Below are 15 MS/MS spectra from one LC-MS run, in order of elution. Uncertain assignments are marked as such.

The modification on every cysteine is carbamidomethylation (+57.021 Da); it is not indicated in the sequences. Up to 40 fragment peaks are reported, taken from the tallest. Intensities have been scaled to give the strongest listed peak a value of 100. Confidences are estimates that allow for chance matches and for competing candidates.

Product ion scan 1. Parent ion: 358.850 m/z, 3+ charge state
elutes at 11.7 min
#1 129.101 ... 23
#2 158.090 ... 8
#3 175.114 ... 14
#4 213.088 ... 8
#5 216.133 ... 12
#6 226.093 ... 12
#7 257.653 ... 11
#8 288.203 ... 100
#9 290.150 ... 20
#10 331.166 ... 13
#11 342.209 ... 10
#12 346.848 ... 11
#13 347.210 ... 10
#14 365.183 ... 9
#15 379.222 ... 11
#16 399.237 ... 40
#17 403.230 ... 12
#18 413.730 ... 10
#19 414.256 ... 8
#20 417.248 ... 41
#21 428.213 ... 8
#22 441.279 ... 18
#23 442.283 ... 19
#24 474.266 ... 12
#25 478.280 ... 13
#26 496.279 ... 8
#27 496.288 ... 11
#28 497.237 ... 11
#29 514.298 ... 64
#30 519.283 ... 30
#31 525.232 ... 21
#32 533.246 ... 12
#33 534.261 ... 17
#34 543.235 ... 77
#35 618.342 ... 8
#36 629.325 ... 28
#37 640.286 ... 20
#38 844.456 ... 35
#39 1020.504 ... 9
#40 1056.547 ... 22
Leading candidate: ETSKDPELR (99%)
Monoisotopic mass: 1073.5353 Da | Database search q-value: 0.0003 | Order not fixed by the main ion series: E1-T2, S3-K4, L8-R9
Marked peaks:
mz,ion
158.090,y1-NH3
213.088,b2-H2O
216.133,int SK
257.653,y4²⁺
288.203,y2
331.166,int SKD
399.237,y3-H2O
413.730,y7-H2O²⁺
417.248,y3
428.213,b4-H2O
496.288,y4-H2O
514.298,y4
543.235,b5-H2O
629.325,y5
640.286,b6-H2O
844.456,y7

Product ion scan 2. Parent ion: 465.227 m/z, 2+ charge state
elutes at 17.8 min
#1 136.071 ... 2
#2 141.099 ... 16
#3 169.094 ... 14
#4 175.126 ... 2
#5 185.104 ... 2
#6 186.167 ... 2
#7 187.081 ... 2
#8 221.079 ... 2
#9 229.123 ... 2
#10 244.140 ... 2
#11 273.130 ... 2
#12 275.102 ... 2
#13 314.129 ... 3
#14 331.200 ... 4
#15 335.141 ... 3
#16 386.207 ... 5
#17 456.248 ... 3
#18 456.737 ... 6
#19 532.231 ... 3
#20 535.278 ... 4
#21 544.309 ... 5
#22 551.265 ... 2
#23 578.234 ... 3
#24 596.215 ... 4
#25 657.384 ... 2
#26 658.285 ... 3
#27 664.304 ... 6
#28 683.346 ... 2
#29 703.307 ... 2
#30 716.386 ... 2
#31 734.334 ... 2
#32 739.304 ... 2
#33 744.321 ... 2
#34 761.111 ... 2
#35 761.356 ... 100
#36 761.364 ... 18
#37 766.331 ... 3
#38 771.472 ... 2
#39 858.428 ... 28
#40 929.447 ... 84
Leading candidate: APPESLCR (99%)
Monoisotopic mass: 928.4437 Da | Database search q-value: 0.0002 | Order not fixed by the main ion series: S5-L6, C7-R8
Marked peaks:
mz,ion
141.099,a2
169.094,b2
314.129,int PES
335.141,y2
535.278,y4
664.304,y5
744.321,y6-NH3
761.364,y6
858.428,y7
929.447,precursor

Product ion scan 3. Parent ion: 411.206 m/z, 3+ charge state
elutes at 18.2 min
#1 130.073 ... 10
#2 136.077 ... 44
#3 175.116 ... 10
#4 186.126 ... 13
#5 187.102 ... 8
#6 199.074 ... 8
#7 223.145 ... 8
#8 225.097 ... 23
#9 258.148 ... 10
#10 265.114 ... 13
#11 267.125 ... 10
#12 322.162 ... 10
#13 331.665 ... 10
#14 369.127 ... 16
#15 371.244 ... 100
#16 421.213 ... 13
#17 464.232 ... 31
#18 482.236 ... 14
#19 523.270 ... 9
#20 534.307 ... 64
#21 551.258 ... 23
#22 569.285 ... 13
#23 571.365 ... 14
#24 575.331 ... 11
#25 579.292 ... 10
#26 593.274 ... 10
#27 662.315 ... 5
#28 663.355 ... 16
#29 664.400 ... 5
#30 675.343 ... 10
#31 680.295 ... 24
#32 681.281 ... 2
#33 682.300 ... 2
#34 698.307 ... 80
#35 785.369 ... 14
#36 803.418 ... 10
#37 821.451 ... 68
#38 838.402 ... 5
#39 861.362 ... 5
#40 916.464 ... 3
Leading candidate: HSLGSSEYPVR (99%)
Monoisotopic mass: 1230.5993 Da | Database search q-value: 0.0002 | Order not fixed by the main ion series: H1-S2, L3-S5, P9-V10
Marked peaks:
mz,ion
136.077,Y immonium
175.116,y1
186.126,y3²⁺
225.097,b2
258.148,int SLG
371.244,y3
464.232,b5-H2O
482.236,b5
534.307,y4
551.258,b6-H2O
569.285,b6
663.355,y5
680.295,b7-H2O
698.307,b7
861.362,b8

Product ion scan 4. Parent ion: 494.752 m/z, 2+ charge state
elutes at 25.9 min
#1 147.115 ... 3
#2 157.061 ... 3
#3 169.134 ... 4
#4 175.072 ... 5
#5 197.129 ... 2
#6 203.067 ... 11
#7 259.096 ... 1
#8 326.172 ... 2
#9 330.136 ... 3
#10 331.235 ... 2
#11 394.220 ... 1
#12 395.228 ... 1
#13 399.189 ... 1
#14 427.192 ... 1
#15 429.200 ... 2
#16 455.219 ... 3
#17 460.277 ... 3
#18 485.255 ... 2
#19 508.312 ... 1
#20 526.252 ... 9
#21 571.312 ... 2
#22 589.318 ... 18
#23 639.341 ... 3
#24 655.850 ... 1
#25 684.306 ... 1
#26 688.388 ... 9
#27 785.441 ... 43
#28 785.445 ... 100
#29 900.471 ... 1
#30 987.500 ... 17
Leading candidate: SDPVEEAIK via the M+1 peak (90%)
Monoisotopic mass: 986.4920 Da | Order not fixed by the main ion series: A7-I8
Marked peaks:
mz,ion
147.115,y1
175.072,a2
203.067,b2
326.172,int PVE
330.136,int EEA
331.235,y3
399.189,b4
429.200,int VEEA
455.219,int PVEE
460.277,y4
485.255,precursor-H2O²⁺
526.252,int PVEEA
571.312,y5-H2O
589.318,y5
639.341,int PVEEAI
688.388,y6
785.441,y7
900.471,y8
987.500,precursor

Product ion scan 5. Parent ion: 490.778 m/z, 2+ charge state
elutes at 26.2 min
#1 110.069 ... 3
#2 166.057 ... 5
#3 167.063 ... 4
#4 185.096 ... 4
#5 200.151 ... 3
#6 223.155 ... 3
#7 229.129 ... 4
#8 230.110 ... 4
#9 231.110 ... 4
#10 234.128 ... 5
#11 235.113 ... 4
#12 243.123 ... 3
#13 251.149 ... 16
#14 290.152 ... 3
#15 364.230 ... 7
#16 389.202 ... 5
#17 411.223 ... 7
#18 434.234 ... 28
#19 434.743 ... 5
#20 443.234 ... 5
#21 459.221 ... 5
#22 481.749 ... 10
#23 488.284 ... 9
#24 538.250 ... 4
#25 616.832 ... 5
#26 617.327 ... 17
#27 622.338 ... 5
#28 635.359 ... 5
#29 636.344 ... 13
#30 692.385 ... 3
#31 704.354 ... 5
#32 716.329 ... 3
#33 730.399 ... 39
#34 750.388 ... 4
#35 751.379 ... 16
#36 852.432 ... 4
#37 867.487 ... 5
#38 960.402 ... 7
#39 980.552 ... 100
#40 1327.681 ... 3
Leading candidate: IHLEELAR (99%)
Monoisotopic mass: 979.5451 Da | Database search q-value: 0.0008 | Order not fixed by the main ion series: L6-R8
Marked peaks:
mz,ion
110.069,H immonium
223.155,a2
229.129,y2-NH3
251.149,b2
364.230,b3
434.234,y7²⁺
434.743,y7²⁺ iso1
488.284,y4
617.327,y5
622.338,b5
730.399,y6
867.487,y7
980.552,precursor

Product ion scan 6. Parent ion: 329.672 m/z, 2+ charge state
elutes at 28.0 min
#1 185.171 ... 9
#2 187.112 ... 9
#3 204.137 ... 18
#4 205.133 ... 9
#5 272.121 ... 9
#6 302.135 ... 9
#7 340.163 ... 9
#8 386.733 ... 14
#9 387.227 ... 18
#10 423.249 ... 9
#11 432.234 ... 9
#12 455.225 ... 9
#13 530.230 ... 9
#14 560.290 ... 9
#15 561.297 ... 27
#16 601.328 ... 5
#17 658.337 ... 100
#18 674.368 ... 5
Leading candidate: SPSSLAP (45%) or SPSSIAP (45%)
Marked peaks (first sequence):
mz,ion
187.112,y2
272.121,b3
387.227,y4
658.337,precursor

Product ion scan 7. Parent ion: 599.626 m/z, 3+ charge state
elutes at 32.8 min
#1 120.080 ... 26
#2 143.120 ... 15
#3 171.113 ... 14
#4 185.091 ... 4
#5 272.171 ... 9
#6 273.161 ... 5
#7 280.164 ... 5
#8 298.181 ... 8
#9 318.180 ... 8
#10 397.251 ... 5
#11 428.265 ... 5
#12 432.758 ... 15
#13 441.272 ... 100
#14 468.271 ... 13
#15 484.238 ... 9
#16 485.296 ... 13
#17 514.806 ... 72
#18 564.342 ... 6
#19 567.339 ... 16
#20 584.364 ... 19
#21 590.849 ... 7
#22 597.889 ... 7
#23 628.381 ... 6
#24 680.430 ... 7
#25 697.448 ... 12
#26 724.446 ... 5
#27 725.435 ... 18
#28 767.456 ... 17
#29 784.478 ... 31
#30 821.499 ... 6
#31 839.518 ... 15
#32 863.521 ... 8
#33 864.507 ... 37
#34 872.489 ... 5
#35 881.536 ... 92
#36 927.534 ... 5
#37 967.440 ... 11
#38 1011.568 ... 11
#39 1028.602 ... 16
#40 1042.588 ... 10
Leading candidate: TIHMTFVPDEEVGGHK (60%) or anything else (40%)
Marked peaks:
mz,ion
120.080,F immonium
484.238,y9²⁺
967.440,y9

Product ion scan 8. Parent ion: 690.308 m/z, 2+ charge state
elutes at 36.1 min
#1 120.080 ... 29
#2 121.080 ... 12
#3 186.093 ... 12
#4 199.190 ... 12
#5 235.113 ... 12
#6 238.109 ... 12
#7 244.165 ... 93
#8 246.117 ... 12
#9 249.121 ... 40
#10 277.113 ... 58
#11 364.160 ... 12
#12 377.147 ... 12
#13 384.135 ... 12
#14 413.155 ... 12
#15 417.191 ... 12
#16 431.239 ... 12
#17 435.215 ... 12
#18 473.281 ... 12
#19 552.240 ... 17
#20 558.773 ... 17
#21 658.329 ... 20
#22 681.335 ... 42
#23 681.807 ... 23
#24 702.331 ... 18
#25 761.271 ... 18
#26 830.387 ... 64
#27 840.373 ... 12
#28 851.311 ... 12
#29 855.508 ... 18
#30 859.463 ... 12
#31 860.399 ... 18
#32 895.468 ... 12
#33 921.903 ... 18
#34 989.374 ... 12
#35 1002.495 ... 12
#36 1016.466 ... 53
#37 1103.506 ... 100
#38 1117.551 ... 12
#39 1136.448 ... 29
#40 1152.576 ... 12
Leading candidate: FESWEDDQVPK (90%)
Monoisotopic mass: 1378.6041 Da | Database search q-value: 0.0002 | Order not fixed by the main ion series: F1-E2, E5-V9, P10-K11
Marked peaks:
mz,ion
120.080,F immonium
244.165,y2
249.121,a2
277.113,b2
364.160,b3
552.240,y9²⁺
681.807,precursor-NH3²⁺
830.387,y7
1016.466,y8
1103.506,y9
1136.448,b9

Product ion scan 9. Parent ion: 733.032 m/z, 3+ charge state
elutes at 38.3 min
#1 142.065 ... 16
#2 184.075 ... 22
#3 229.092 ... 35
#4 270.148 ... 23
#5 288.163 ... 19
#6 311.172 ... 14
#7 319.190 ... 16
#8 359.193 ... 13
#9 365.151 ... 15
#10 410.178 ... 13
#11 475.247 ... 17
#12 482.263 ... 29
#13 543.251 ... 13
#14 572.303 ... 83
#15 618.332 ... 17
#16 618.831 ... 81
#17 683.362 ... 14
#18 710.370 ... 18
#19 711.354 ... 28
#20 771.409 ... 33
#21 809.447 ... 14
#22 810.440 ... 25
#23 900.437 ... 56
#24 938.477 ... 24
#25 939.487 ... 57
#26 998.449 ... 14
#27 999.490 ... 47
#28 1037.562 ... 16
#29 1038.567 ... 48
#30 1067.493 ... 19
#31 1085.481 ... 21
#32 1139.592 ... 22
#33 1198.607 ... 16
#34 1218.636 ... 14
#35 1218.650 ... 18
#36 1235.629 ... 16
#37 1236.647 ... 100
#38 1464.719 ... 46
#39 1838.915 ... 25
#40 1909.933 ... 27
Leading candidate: SSLATMAHAQSLVEAQPNVDK (90%)
Monoisotopic mass: 2196.0845 Da | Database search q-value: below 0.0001 | Order not fixed by the main ion series: S1-L3, T5-Q10, A15-Q16, N18-K21
Marked peaks:
mz,ion
270.148,b3-H2O
288.163,b3
311.172,int PNV
359.193,b4
475.247,y4
543.251,b11²⁺
572.303,y5
683.362,y6-NH3
771.409,y7
900.437,y8
998.449,b10
999.490,y9
1067.493,b11-H2O
1085.481,b11
1198.607,b12
1838.915,y17
1909.933,y18

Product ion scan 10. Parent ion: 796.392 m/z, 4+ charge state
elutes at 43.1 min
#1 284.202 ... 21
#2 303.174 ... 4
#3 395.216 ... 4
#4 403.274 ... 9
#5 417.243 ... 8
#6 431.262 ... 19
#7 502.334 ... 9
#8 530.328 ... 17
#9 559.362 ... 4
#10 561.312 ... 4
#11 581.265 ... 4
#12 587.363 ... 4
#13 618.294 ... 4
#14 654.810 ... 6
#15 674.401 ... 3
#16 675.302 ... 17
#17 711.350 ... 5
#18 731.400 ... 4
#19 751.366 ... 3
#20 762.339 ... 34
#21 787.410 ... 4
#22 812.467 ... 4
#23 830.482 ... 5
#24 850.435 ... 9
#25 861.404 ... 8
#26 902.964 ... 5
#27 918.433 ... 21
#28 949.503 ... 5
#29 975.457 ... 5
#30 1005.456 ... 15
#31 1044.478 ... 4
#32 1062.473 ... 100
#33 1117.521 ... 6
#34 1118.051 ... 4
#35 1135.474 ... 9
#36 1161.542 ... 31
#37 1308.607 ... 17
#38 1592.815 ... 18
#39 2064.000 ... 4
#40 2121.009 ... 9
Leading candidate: GSHLLGGEVVLGGSDPQHYQGNFHYVSISK (90%)
Monoisotopic mass: 3181.5581 Da | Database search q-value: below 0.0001 | Order not fixed by the main ion series: G1-L4, L5-E8, G13-D15, P16-F23, H24-K30
Marked peaks:
mz,ion
395.216,b4
417.243,y7²⁺
751.366,b8
850.435,b9
902.964,y15²⁺
949.503,b10
1117.521,y20²⁺
2064.000,y18
2121.009,y19

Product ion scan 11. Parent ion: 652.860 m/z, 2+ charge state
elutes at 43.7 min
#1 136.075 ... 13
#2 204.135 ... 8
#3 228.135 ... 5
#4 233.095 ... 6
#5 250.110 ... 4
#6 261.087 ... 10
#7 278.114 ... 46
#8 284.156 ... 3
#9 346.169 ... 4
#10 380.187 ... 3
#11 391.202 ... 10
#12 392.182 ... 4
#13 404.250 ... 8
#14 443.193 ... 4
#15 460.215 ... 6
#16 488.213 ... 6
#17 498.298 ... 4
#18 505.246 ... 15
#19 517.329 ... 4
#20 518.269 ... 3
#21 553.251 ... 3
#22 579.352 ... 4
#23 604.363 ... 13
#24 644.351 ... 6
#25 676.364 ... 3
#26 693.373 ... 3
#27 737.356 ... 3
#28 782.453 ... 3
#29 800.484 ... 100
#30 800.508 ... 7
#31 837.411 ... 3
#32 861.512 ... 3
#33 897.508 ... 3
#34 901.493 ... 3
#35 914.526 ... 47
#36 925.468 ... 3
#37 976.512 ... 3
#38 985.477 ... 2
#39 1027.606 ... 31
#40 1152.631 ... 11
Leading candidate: YNINPVSLTVGK (99%)
Monoisotopic mass: 1303.7136 Da | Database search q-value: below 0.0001 | Order not fixed by the main ion series: Y1-N2, P5-V6, T9-V10, G11-K12
Marked peaks:
mz,ion
136.075,Y immonium
204.135,y2
228.135,int NI
261.087,b2-NH3
278.114,b2
284.156,int PVS
391.202,b3
404.250,y4
488.213,b4-NH3
498.298,int PVSLT
505.246,b4
517.329,y5
604.363,y6
644.351,precursor-NH3²⁺
800.484,y8
897.508,y9-NH3
901.493,b8
914.526,y9
985.477,b9-NH3
1027.606,y10

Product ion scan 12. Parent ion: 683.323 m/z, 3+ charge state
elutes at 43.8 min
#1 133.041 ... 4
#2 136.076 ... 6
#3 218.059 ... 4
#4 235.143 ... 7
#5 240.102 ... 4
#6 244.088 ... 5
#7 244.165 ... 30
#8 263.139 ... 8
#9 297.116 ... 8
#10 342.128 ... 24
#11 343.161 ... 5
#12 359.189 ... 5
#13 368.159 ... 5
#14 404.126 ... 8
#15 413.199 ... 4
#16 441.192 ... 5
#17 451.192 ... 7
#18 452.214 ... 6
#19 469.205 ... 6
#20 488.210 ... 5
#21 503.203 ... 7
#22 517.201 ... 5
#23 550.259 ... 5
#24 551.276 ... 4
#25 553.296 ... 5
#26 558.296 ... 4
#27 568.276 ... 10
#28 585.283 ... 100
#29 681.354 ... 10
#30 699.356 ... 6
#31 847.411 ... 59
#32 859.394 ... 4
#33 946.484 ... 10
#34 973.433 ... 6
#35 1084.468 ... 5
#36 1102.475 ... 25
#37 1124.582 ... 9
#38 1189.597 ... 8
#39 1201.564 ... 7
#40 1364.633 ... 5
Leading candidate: EQGATVLCGGEVYVPEDPK (99%)
Monoisotopic mass: 2046.9568 Da | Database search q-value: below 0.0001 | Order not fixed by the main ion series: E1-L7, P15-E16, P18-K19
Marked peaks:
mz,ion
133.041,C(cam) immonium
136.076,Y immonium
218.059,int CG
235.143,int VY-CO
240.102,b2-H2O
244.088,int GGE
244.165,y2
263.139,int VY
297.116,b3-H2O
342.128,int PED
343.161,int GGEV
359.189,y3
368.159,b4-H2O
404.126,int CGGE
441.192,int VPED
469.205,b5-H2O
568.276,b6-H2O
585.283,y5
681.354,b7-H2O
699.356,b7
847.411,y7
859.394,b8
946.484,y8
973.433,b10
1084.468,b11-H2O
1102.475,b11
1201.564,b12
1364.633,b13

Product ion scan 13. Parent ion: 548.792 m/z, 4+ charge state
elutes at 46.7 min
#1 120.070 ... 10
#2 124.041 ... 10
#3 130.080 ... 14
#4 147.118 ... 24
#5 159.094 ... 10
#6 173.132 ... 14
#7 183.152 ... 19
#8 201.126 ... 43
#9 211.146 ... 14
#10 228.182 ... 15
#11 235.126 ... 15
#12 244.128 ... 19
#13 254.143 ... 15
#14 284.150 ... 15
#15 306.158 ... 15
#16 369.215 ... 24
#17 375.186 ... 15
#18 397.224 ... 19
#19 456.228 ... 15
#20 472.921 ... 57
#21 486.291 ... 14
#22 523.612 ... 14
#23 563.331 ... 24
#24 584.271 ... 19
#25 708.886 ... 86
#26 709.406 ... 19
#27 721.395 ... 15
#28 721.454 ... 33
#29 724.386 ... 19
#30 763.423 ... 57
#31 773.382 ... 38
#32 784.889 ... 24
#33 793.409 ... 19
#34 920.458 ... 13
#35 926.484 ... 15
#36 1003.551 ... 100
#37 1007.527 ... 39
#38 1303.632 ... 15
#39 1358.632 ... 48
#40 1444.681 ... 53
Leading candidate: VKPIWPIGM[Oxidation]FSGYVDNPKK (90%)
Monoisotopic mass: 2191.1500 Da | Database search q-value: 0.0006 | Order not fixed by the main ion series: V1-W5, G8-F10, G12-D15, N16-K18
Marked peaks:
mz,ion
147.118,y1
159.094,W immonium
211.146,b2-NH3
397.224,int PIW
486.291,y4
523.612,y14³⁺
721.454,b6
784.889,y14²⁺
920.458,y8
1007.527,y9
1358.632,y12

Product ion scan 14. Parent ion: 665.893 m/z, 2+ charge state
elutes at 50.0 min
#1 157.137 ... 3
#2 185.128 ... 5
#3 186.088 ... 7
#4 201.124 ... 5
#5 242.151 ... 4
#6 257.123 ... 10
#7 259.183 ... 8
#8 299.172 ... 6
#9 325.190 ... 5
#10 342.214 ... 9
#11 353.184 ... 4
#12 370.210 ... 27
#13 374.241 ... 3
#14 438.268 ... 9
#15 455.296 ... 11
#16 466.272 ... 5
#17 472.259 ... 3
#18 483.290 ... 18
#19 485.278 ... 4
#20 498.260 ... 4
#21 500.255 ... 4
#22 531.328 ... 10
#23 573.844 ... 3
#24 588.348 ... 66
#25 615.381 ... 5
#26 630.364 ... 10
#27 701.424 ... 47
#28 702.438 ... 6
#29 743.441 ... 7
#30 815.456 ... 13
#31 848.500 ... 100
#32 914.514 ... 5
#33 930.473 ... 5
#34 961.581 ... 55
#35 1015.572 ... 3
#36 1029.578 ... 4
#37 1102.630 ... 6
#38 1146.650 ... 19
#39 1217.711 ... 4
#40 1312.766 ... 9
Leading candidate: LAGQIFLGGSIVR (99%)
Monoisotopic mass: 1329.7769 Da | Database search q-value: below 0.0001 | Order not fixed by the main ion series: G9-R13
Marked peaks:
mz,ion
157.137,a2
185.128,b2
186.088,int GQ
201.124,int SI
242.151,b3
257.123,int AGQ
299.172,int GQI
342.214,y7-H2O²⁺
353.184,b4-NH3
370.210,b4
374.241,int IFL
455.296,a5
466.272,b5-NH3
483.290,b5
531.328,y5
573.844,y11²⁺
588.348,y6
630.364,b6
701.424,y7
702.438,y7 iso1
743.441,b7
848.500,y8
961.581,y9
1146.650,y11
1217.711,y12

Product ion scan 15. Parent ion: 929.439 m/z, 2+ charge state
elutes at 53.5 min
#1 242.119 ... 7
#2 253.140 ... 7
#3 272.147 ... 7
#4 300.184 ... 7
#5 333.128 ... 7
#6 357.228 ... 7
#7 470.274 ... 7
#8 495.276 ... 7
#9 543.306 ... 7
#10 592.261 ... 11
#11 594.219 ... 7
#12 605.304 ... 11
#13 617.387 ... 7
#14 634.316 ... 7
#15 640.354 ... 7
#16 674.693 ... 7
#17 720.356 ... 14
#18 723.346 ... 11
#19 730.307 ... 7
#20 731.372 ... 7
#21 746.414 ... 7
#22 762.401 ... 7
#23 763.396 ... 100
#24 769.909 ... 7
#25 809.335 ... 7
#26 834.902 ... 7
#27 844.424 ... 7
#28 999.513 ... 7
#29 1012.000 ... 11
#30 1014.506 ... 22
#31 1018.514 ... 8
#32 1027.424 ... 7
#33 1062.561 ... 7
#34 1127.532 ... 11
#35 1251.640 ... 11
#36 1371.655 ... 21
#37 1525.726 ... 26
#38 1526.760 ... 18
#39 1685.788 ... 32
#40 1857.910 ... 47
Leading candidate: TACPGPFLQYNFDVTK (90%)
Monoisotopic mass: 1856.8767 Da | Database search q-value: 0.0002 | Order not fixed by the main ion series: T1-A2, P4-G5, P6-F7, Q9-Y10, N11-K16
Marked peaks:
mz,ion
333.128,b3
723.346,y6
763.396,y13²⁺
834.902,y14-NH3²⁺
844.424,b8
1014.506,y8
1127.532,y9
1371.655,y11
1525.726,y13
1685.788,y14

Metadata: Proteolysis: trypsin.